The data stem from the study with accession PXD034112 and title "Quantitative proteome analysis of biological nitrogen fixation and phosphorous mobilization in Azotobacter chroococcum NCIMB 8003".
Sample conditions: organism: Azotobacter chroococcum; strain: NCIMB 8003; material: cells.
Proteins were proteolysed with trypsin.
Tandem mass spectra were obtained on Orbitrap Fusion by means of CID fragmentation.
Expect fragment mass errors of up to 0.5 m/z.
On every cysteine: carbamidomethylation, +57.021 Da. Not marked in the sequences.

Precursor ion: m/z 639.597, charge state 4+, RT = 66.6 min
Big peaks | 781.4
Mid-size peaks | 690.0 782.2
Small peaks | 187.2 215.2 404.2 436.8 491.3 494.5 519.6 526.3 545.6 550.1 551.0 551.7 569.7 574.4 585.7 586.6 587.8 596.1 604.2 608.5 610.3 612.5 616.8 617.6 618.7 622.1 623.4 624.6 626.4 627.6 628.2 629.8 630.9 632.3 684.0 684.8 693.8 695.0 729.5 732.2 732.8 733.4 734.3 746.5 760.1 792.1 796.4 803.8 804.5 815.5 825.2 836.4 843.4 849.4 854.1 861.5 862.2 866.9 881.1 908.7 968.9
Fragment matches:
y5	526.3
y12(2+)	626.4
y13(2+)	684.0
y14(2+)	733.4
y22(3+)	781.4
a2	187.2
Proposed sequence: TLFDEDGKLAVDIVKGNVDPQGPK [secure, 99%]
Chemical formula: C113H183N29O38 | Calculated mass: 2554.3279 Da | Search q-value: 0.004 | Measured neutral mass: 2554.359 Da